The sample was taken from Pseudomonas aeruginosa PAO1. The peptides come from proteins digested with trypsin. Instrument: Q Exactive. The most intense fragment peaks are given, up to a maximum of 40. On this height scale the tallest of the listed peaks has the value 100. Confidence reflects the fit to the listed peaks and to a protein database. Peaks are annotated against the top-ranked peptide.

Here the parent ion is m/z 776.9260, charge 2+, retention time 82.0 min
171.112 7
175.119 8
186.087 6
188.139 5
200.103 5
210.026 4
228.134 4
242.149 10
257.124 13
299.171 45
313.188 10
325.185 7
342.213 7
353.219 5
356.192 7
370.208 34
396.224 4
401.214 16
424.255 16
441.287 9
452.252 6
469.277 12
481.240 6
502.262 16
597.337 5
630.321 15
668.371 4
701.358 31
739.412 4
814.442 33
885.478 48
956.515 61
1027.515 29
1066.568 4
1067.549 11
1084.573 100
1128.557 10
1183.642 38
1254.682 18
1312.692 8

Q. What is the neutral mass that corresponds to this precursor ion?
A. Applying (m/z − 1.00728) × 2 yields 1551.837 Da.

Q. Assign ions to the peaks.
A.
1084.573: y10
956.515: y9
885.478: y8
299.171: b3
1183.642: y11
370.208: b4
814.442: y7
701.358: y6
1254.682: y12
401.214: y3
502.262: y4
630.321: y5
257.124: internal GQA
469.277: b5
1067.549: y10-NH3
175.119: y1
356.192: internal GQAV
342.213: a4
171.112: b2
186.087: internal GQ
452.252: b5-NH3
597.337: b6
200.103: internal QA
668.371: b7
739.412: b8
1066.568: y10-H2O
228.134: internal VQ

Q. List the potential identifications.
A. LGQAVQAALAQTPER
Assignment confidence: 0.99
Other possibilities: none
Another precursor seems to contribute: LQALTPAQLDEAQR/2 at m/z 777.42, with b2 242.149, b3 313.188, y9 1027.515, y10 1128.557, y12 1312.692